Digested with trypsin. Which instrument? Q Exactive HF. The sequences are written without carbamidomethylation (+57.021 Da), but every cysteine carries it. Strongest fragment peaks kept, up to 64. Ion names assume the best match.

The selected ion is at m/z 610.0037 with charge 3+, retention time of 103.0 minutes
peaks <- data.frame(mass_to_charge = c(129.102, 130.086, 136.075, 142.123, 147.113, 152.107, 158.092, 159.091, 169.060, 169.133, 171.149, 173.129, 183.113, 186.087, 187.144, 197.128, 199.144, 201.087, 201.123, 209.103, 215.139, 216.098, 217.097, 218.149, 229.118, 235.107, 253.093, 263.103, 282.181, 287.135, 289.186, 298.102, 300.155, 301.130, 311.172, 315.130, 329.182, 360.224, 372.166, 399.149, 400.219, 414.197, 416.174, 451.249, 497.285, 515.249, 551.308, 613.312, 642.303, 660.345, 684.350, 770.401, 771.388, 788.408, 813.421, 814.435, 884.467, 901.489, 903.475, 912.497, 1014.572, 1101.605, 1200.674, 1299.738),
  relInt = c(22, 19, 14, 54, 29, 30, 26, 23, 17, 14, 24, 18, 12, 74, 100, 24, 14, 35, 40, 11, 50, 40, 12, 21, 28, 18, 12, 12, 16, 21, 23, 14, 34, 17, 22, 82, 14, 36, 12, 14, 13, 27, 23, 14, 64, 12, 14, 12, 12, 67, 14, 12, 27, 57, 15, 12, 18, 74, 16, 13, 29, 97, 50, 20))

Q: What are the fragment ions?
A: 147.113 is y1, 218.149 is y2, 289.186 is y3, 360.224 is y4, 497.285 is y5, 660.345 is y6, 788.408 is y7, 901.489 is y8, 451.249 is y8²⁺, 1014.572 is y9, 1101.605 is y10, 551.308 is y10²⁺, 1200.674 is y11, 1299.738 is y12, 215.139 is b2, 329.182 is b3, 400.219 is b4, 814.435 is b8, 129.102 is y1-H2O, 130.086 is y1-NH3, 201.123 is y2-NH3, 771.388 is y7-NH3, 884.467 is y8-NH3, 197.128 is b2-H2O, 311.172 is b3-H2O, 187.144 is a2, 158.092 is int(NA-CO), 171.149 is int(VV-CO), 186.087 is int(NA), 199.144 is int(VV), 201.087 is int(AE), 209.103 is int(HA), 216.098 is int(TN), 229.118 is int(EV), 287.135 is int(TNA), 300.155 is int(AEV), 301.130 is int(YH), 315.130 is int(NAE), 372.166 is int(YHA), 414.197 is int(NAEV), 136.075 is Y immonium

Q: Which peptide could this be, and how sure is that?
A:
1. LTNAEVVSLLQYHAAAK (prob. 0.99)

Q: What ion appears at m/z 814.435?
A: m/z 814.435 is b8: the first 8 residues (LTNAEVVS), charge 1+.